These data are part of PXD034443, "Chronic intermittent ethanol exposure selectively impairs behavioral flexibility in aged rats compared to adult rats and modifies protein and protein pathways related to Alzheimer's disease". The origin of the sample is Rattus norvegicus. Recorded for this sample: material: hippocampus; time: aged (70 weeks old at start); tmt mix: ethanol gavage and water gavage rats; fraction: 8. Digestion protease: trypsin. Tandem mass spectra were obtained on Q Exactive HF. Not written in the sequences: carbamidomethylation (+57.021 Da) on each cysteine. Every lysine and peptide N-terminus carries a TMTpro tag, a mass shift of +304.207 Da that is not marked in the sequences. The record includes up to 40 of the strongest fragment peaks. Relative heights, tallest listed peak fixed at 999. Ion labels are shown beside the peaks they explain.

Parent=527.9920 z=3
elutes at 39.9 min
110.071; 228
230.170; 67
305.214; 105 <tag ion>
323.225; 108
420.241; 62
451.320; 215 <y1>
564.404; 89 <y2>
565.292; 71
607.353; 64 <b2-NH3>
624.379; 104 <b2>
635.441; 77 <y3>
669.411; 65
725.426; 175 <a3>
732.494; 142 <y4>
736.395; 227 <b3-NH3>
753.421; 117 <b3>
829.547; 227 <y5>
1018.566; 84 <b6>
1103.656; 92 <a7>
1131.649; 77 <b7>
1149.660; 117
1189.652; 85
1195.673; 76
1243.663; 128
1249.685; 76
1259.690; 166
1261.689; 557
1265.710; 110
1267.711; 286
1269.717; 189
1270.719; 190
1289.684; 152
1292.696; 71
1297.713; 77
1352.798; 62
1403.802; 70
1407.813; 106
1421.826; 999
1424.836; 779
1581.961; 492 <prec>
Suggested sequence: YREPPALK
Match confidence: 0.99
Next best: -
Molecular formula: C61[13C]14H122N14[15N]4O18; Calculated mass: 1580.9536 Da; Mass error: +0.4 ppm; Explained intensity: 32%; Bonds covered: 6 of 7; Taxon: Rattus norvegicus; Order not shown by the fragments: Y1-R2